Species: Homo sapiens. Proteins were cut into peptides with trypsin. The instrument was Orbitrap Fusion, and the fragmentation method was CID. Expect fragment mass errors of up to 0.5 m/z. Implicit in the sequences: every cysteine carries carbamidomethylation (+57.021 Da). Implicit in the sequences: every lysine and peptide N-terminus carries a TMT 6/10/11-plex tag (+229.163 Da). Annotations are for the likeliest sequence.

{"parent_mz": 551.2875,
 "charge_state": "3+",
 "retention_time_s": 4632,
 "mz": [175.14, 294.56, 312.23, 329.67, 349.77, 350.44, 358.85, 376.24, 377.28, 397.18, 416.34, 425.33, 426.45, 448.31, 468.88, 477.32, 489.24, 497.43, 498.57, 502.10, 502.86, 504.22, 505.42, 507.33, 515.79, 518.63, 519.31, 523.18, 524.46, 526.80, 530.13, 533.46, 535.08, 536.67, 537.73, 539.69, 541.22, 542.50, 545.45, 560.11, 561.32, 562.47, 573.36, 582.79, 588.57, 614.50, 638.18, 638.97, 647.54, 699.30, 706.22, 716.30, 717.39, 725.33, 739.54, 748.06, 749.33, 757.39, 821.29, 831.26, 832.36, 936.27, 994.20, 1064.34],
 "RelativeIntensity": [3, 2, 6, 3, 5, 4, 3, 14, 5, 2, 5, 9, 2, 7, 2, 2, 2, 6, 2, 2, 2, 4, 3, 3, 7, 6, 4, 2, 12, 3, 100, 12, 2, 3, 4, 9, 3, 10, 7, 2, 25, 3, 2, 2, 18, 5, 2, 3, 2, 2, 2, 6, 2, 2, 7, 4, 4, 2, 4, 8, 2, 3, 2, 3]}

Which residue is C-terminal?
That is arginine (R).

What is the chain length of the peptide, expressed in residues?
The peptide has 11 residues.

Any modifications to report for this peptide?
Yes, the following: oxidation on M2.

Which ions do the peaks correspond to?
175.14: y_1
312.23: y_2
425.33: y_3
588.57: y_4
716.30: y_5
831.26: y_6
416.34: y_6++
448.31: b_2
561.32: b_3
468.88: b_6++
614.50: b_8++
739.54: b_10++
426.45: y_3 isotope
562.47: b_3 isotope
717.39: y_5 isotope
832.36: y_6 isotope

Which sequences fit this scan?
AM(+15.99)LPYDQYLHR - confident, 98%

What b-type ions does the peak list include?
b2, b3, b6, b8 and b10.